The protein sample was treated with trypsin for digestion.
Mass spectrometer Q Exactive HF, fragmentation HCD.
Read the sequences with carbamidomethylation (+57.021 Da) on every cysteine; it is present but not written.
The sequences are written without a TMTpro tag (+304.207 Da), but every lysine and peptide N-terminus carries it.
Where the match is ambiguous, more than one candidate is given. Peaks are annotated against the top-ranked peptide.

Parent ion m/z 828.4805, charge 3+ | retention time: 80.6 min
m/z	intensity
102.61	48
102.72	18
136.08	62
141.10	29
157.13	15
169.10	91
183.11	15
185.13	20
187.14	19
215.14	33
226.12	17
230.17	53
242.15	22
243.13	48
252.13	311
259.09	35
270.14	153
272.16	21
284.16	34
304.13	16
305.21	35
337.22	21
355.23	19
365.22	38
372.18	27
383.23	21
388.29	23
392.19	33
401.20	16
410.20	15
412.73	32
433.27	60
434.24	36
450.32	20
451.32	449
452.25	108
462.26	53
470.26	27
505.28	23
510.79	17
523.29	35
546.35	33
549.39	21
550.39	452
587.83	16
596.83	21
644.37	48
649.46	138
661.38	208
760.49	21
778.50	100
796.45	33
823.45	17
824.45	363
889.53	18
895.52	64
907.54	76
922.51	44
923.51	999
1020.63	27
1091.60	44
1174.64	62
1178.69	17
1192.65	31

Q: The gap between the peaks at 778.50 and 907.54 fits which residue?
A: They sit 129.04 apart, and that matches glutamate (E) (residue mass 129.04).

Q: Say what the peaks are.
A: 451.32 is y1 +K | 550.39 is y2 +V | 649.46 is y3 +V | 778.50 is y4 +E | 907.54 is y5 +E | 1020.63 is y6 +L | 1178.69 is y8 +SA | 433.27 is b1 +Q | 546.35 is b2 +L | 661.38 is b3 +D | 824.45 is b4 +Y | 923.51 is b5 +V | 1091.60 is b7 +PA | 1192.65 is b8 +T | 760.49 is y4-H2O | 889.53 is y5-H2O | 1174.64 is b8-H2O | 796.45 is a4 | 895.52 is a5 | 141.10 is int. PA-CO | 157.13 is int. AL-CO | 169.10 is int. PA | 185.13 is int. AL | 187.14 is int. TI-CO | 215.14 is int. TI | 243.13 is int. LE | 252.13 is int. PAT-H2O | 259.09 is int. EE | 270.14 is int. PAT | 272.16 is int. ISA | 372.18 is int. LEE | 383.23 is int. PATI | 401.20 is int. SALE | 470.26 is int. PATIS | 136.08 is Imm-Y | 305.21 is whole tag

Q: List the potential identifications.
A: QLDYVPATISALEEVVK
Chance of being right: 99%

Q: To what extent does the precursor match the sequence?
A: The computed m/z is 828.4799; the error is therefore +0.7 ppm.

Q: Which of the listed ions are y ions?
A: y1, y2, y3, y4, y5, y6 and y8.

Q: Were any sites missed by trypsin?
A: No, none.